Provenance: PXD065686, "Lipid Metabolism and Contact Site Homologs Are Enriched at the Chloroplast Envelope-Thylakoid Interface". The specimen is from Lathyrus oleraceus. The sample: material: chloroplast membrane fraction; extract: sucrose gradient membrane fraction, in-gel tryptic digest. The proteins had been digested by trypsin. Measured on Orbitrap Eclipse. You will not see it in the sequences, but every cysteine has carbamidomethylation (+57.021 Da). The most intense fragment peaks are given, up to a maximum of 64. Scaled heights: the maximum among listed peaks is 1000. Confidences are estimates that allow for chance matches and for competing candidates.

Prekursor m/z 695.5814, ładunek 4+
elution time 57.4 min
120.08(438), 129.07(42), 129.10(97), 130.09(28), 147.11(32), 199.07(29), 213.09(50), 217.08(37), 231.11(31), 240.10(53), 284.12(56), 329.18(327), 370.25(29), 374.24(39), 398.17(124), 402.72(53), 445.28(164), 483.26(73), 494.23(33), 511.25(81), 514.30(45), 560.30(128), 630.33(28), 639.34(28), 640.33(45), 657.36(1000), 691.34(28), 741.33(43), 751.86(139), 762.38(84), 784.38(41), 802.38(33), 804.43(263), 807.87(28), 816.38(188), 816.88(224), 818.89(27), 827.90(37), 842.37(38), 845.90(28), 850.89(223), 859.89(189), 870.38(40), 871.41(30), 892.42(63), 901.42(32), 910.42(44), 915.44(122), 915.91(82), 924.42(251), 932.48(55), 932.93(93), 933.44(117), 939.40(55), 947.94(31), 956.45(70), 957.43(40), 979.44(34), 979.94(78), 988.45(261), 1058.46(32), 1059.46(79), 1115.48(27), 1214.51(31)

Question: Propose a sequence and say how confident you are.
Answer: KQLM(ox)SSAPWRGEDESEQFPDANLK
How sure: confident, 99%
Runners-up: none

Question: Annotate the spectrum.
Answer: 657.36: y6, 120.08: b2-H2O++, 329.18: y6++, 804.43: y7, 988.45: b17++, 924.42: b16++, 816.88: b14++ isotope, 850.89: b15-H2O++, 859.89: b15++, 816.38: b14++, 445.28: y4, 751.86: b13++, 560.30: y5, 398.17: int PDAN, 129.10: y1-H2O, 762.38: b7, 511.25: int PDANL, 979.94: b17-NH3++, 284.12: int PDA, 932.48: y8, 402.72: y7++, 213.09: int PD, 640.33: y6-NH3, 741.33: int PWRGED, 374.24: y3, 217.08: int ES, 979.44: b17-H2O++, 147.11: y1, 370.25: b3, 199.07: int ES-H2O, 807.87: b14-NH3++, 691.34: b6, 130.09: y1-NH3, 639.34: y6-H2O

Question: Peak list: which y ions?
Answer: y1, y3, y4, y5, y6, y7 and y8.